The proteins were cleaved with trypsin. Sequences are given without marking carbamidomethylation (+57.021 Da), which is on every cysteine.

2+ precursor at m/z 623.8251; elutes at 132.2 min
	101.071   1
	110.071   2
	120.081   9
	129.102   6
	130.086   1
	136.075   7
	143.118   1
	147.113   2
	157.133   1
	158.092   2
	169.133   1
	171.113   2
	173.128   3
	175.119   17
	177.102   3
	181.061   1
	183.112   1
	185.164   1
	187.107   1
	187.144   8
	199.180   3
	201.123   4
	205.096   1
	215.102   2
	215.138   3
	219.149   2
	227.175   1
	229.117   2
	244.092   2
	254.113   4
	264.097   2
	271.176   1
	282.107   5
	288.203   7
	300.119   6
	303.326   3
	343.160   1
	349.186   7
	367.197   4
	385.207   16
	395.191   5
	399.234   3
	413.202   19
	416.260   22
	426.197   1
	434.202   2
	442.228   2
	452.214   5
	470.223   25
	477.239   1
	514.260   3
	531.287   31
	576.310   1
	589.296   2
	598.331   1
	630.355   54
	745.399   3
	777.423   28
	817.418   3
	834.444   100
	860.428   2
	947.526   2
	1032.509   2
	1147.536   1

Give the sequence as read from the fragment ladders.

Precursor record: m/z 623.8251 | charge 2+ | neutral mass 1245.636 Da.

y ladder as read from the C-terminus, with water plus a proton (19.018) as the base:
y1 175.119: +156.101 = R
y2 288.203: +113.084 = L/I
y3 416.260: +128.057 = Q
y4 531.287: +115.027 = D
y5 630.355: +99.068 = V
y6 777.423: +147.068 = F
y7 834.444: +57.021 = G
y8 947.526: +113.082 = L/I
Delta mass, final y ion to intact peptide (MH+): 299.12 = a gap of unknown composition

b series read N-terminus first; origin at a proton (1.007):
b? 300.119: +299.112 = a gap of unknown composition
b? 413.202: +113.083 = L/I
b? 470.223: +57.021 = G

Reading, N- to C-terminus: <299.112>LGFVDQLR (unresolved stretches are given as masses). Read L as L or I.

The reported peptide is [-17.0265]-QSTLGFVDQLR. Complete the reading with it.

[-17.0265]-QST weighs 299.112, for the gap of 299.112.
The peptide's calculated mass is 1245.635 Da.

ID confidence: 99%
Fragment matches:
  175.119 y1
  288.203 y2
  416.260 y3
  531.287 y4
  630.355 y5
  777.423 y6
  834.444 y7
  947.526 y8
  300.119 b3
  413.202 b4
  470.223 b5
  158.092 y1-NH3
  271.176 y2-NH3
  399.234 y3-NH3
  514.260 y4-NH3
  817.418 y7-NH3
  181.061 b2-H2O
  282.107 b3-H2O
  395.191 b4-H2O
  452.214 b5-H2O
  385.207 a4
  442.228 a5
  143.118 internal LG-CO
  171.113 internal LG
  177.102 internal GF-CO
  187.107 internal VD-CO
  187.144 internal TL-CO
  205.096 internal GF
  215.102 internal VD
  215.138 internal TL
  244.092 internal DQ
  343.160 internal VDQ
  101.071 imm Q
  120.081 imm F